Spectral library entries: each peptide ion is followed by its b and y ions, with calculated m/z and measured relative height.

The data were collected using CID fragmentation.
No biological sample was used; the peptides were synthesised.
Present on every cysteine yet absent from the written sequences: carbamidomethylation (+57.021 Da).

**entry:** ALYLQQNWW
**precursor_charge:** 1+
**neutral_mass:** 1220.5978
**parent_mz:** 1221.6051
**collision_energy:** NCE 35
# m/z (Th)	Abundance	ion
348.192	1	b3+
391.176	1	y2+
461.276	2	b4+
505.219	1	y3+
589.334	4	b5+
633.278	6	y4+
717.393	11	b6+
761.337	11	y5+
831.436	16	b7+
874.421	8	y6+
1017.515	100	b8+
1037.484	10	y7+
1150.568	1	y8+
END

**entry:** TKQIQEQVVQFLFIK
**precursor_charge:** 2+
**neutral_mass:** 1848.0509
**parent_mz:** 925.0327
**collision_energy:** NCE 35
# m/z (Th)	Abundance	ion
260.197	1	y2+
358.208	22	b3+
407.265	36	y3+
428.730	1	b7++
471.293	23	b4+
478.264	1	b8++
497.310	1	y8++
520.349	24	y4+
527.798	1	b9++
561.340	1	y9++
591.828	3	b10++
599.351	17	b5+
625.861	1	y10++
665.362	15	b11++
667.418	42	y5+
721.904	11	b12++
728.394	25	b6+
746.432	5	y12++
795.438	79	b13++
795.476	79	y6+
851.980	11	b14++
856.452	18	b7+
874.509	18	y14++
894.545	98	y7+
955.521	31	b8+
993.613	48	y8+
1054.589	43	b9+
1121.672	68	y9+
1182.648	26	b10+
1250.714	92	y10+
1329.716	20	b11+
1378.773	100	y11+
1442.800	40	b12+
1491.857	70	y12+
1589.869	19	b13+
1619.916	35	y13+
1702.953	7	b14+
END

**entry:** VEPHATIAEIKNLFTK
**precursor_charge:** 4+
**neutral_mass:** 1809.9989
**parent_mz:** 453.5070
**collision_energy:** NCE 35
# m/z (Th)	Abundance	ion
147.113	1	y1+
198.118	1	y3++
229.118	7	b2+
232.119	1	b4++
248.160	1	y2+
267.637	1	b5++
288.516	1	y7+++
311.682	1	y5++
318.161	1	b6++
326.171	1	b3+
331.531	1	y8+++
355.210	1	y9+++
374.703	1	b7++
375.729	1	y6++
395.229	1	y3+
397.224	1	b11+++
410.222	1	b8++
432.271	13	y7++
435.238	2	b12+++
463.230	1	b4+
472.933	1	b13+++
474.743	2	b9++
495.952	4	y13+++
508.313	1	y4+
521.956	1	b14+++
528.303	100	y14+++
531.285	1	b10++
532.311	1	y9++
534.267	1	b5+
555.638	1	b15+++
571.317	1	y15+++
588.853	2	y10++
595.332	1	b11++
622.356	2	y5+
635.315	1	b6+
639.377	2	y11++
652.354	1	b12++
674.895	2	y12++
708.896	1	b13++
743.425	1	y13++
748.399	1	b7+
750.451	1	y6+
782.430	1	b14++
819.436	1	b8+
856.473	1	y15++
863.535	1	y7+
948.479	1	b9+
992.578	1	y8+
1061.563	1	b10+
1063.615	1	y9+
1189.658	1	b11+
1277.746	1	y11+
END

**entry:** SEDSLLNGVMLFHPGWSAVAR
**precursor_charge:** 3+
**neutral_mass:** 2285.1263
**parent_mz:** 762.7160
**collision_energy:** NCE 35
# m/z (Th)	Abundance	ion
217.082	1	b2+
246.156	1	y2+
252.150	1	y5++
332.109	5	b3+
345.190	1	y6++
345.224	1	y3+
416.262	1	y4+
419.141	1	b4+
422.227	1	y8++
490.757	3	y9++
503.294	1	y5+
532.225	3	b5+
564.291	5	y10++
620.833	6	y11++
645.309	5	b6+
686.353	11	y12++
689.373	1	y6+
722.350	3	b13++
735.887	7	y13++
746.394	3	y7+
770.877	1	b14++
816.373	1	b8+
821.420	27	y15++
843.447	4	y8+
877.962	28	y16++
892.427	1	b16++
915.442	1	b9+
935.943	1	b17++
980.506	4	y9+
1020.996	1	b19++
1035.533	18	y19++
1046.482	1	b10+
1056.515	1	b20++
1127.574	100	y10+
1159.566	1	b11+
1240.659	1	y11+
1306.635	1	b12+
1443.694	1	b13+
END

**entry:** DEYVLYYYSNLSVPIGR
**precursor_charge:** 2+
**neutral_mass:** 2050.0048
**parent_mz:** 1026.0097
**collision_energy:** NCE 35
# m/z (Th)	Abundance	ion
408.140	37	b3+
442.277	59	y4+
507.209	28	b4+
541.346	34	y5+
553.304	15	y10++
628.378	38	y6+
716.367	11	y12++
783.356	27	b6+
822.443	23	y14++
855.505	27	y8+
903.975	36	y15++
942.537	66	y9+
946.419	100	b7+
968.496	33	y16++
1105.600	78	y10+
1109.483	47	b8+
1196.515	22	b9+
1310.558	27	b10+
1423.642	39	b11+
1431.727	30	y12+
1510.674	33	b12+
1544.811	46	y13+
1609.742	82	b13+
1643.879	9	y14+
1706.795	17	b14+
1806.943	44	y15+
1819.879	63	b15+
1876.900	23	b16+
END

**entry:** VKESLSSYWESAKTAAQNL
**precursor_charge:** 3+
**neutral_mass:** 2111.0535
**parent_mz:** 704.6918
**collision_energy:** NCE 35
# m/z (Th)	Abundance	ion
228.171	2	b2+
246.145	6	y2+
279.168	1	b5++
357.213	3	b3+
366.200	2	b7++
373.214	1	y7++
374.203	4	y3+
408.732	1	y8++
444.245	1	b4+
445.241	9	y4+
452.248	1	y9++
516.278	4	y5+
540.772	6	b9++
557.329	6	b5+
605.293	15	b10++
609.809	5	y11++
617.325	8	y6+
644.361	7	b6+
648.809	22	b11++
684.328	29	b12++
691.341	9	y12++
731.393	2	b7+
734.857	4	y13++
745.420	7	y7+
748.375	11	b13++
778.373	5	y14++
798.899	12	b14++
816.457	6	y8+
834.417	34	b15++
834.915	45	y15++
869.936	42	b16++
878.431	5	y16++
894.457	10	b8+
903.489	7	y9+
933.965	100	b17++
942.952	8	y17++
990.987	82	b18++
1032.532	2	y10+
1080.536	3	b9+
1209.579	2	b10+
1296.611	1	b11+
1367.648	1	b12+
1495.743	1	b13+
END

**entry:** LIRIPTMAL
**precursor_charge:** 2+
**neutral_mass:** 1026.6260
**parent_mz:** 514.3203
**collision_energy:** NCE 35
# m/z (Th)	Abundance	ion
203.139	8	y2+
227.175	1	b2+
297.210	1	b5++
334.180	2	y3+
347.734	1	b6++
383.277	6	b3+
401.236	1	y7++
413.254	4	b7++
435.227	9	y4+
448.773	100	b8++
457.778	1	y8++
496.361	13	b4+
532.280	8	y5+
593.413	1	b5+
645.364	4	y6+
694.461	4	b6+
801.465	7	y7+
825.502	18	b7+
896.539	11	b8+
914.549	1	y8+
END

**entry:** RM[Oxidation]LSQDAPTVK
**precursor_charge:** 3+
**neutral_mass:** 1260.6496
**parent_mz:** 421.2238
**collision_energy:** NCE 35
# m/z (Th)	Abundance	ion
147.113	2	y1+
152.576	1	b2++
174.118	1	y3++
209.118	1	b3++
222.644	4	y4++
246.181	1	y2+
252.634	19	b4++
258.163	2	y5++
304.144	3	b2+
315.676	5	y6++
316.663	9	b5++
347.229	1	y3+
374.176	14	b6++
379.706	14	y7++
409.695	100	b7++
417.228	1	b3+
444.282	34	y4+
458.221	1	b8++
479.764	1	y9++
504.260	12	b4+
508.745	2	b9++
515.319	16	y5+
558.279	3	b10++
630.346	46	y6+
632.318	5	b5+
747.345	2	b6+
758.404	8	y7+
818.383	1	b7+
845.436	1	y8+
958.520	1	y9+
END

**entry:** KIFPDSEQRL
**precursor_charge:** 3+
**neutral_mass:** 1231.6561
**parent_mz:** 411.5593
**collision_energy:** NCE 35
# m/z (Th)	Abundance	ion
132.102	13	y1+
195.131	2	b3++
208.634	20	y3++
242.186	11	b2+
243.657	2	b4++
273.156	5	y4++
288.203	17	y2+
301.171	11	b5++
316.672	21	y5++
344.687	6	b6++
374.185	14	y6++
389.255	91	b3+
409.208	1	b7++
416.262	100	y3+
422.712	19	y7++
473.237	10	b8++
486.307	3	b4+
496.246	19	y8++
545.304	9	y4+
551.288	21	b9++
601.334	14	b5+
632.336	9	y5+
688.366	4	b6+
747.363	1	y6+
817.409	1	b7+
END

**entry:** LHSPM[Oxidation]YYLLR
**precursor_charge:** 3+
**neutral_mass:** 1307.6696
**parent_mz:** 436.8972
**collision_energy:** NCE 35
# m/z (Th)	Abundance	ion
126.079	1	b2++
144.605	1	y2++
169.595	1	b3++
175.119	6	y1+
201.147	5	y3++
218.121	1	b4++
251.150	4	b2+
282.679	16	y4++
288.203	34	y2+
291.639	53	b5++
338.182	2	b3+
364.211	16	y5++
373.171	30	b6++
401.287	100	y3+
454.702	61	b7++
486.255	2	y7++
511.244	20	b8++
529.771	5	y8++
564.350	58	y4+
567.786	6	b9++
582.270	26	b5+
598.300	2	y9++
727.414	54	y5+
745.334	19	b6+
908.397	4	b7+
971.502	1	y7+
1021.481	1	b8+
END